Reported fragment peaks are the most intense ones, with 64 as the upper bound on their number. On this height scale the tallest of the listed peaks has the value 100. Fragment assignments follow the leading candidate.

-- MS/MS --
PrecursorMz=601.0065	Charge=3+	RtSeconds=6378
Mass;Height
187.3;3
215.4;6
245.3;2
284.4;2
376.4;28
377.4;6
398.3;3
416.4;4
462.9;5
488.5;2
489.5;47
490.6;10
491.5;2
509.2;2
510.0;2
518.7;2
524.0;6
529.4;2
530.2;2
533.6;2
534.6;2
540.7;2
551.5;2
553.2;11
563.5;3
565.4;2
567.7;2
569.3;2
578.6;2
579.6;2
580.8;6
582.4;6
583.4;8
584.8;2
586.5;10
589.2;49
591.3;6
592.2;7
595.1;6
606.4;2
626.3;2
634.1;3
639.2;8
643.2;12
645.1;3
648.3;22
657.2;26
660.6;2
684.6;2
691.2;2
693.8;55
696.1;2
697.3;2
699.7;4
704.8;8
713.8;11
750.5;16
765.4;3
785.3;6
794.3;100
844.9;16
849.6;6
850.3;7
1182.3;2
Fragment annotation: {"y12++": 794.3, "y10++": 693.8, "y2": 489.5, "y1": 376.4, "b12++": 657.2, "b12-NH3++ or b12-H2O++": 648.3, "y11++": 750.5, "y13++": 844.9, "b13++": 713.8, "y7++": 553.2, "y2 iso1": 490.6, "b13-NH3++ or b13-H2O++": 704.8, "y1 iso1": 377.4, "b11-H2O++": 591.3, "parent-H2O+++": 595.1, "b4-H2O": 398.3, "y13+++": 563.5, "y9++": 645.1, "y4": 765.4, "b6": 626.3, "b10++": 518.7}
Proposed peptides:
1. LTSNPLASHDYILK[TMT6plex]: very strong, 99%
Mods: a TMT 6/10/11-plex tag on K14; Elemental formula: C79[13C]4H134N19[15N]O24; Calculated mass: 1799.9984 Da; Precursor error: -0.4 ppm; Explained intensity: 66%; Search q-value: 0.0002; Organism: Mus musculus; Measured neutral mass: 1799.998 Da; Order not fixed by the main ion series: S8-D10, Y11-I12

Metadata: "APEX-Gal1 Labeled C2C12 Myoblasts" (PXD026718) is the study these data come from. organism=Mus musculus. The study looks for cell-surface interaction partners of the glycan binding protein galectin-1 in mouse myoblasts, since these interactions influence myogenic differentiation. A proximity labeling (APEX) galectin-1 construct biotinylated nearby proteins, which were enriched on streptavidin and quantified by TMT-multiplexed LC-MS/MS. The peptides result from digestion with trypsin. Fragmentation by CID; spectra measured on Orbitrap Fusion. Fragment tolerance: 0.5 m/z.